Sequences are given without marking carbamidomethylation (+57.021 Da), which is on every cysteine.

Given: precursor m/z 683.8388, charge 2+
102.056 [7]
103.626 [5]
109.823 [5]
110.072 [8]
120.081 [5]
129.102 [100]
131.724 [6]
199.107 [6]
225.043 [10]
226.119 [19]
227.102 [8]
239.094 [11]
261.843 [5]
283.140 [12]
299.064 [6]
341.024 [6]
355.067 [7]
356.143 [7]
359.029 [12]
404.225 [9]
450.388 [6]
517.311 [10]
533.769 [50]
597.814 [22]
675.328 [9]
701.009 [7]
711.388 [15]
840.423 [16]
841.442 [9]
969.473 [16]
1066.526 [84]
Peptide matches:
  GDKPEEGHLQTR	high, 99%
Chemical formula: C56H91N19O21
Theoretical neutral mass: 1365.6637 Da
Precursor error: -0.5 ppm
Share of listed intensity explained: 56%
Backbone bonds with an ion: 7 of 11
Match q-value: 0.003
Residues whose order the peaks leave open: G1-D2, G7-H8, Q10-R12
Ion assignments: 404.225 y3, 517.311 y4, 711.388 y6, 840.423 y7, 969.473 y8, 1066.526 y9, 533.769 y9^2, 597.814 y10^2, 283.140 b3-H2O, 675.328 parent-NH3^2, 199.107 internal PE-CO, 227.102 internal PE, 356.143 internal PEE, 102.056 immonium E, 110.072 immonium H

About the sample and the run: The runs appear to be proteomic (1 µg total) injections of what may be sand samples, possibly extracted with acetic acid. They fall into two groups (e1 and e2) with three runs each. Proteolysis was carried out with trypsin. Precursors were fragmented using HCD.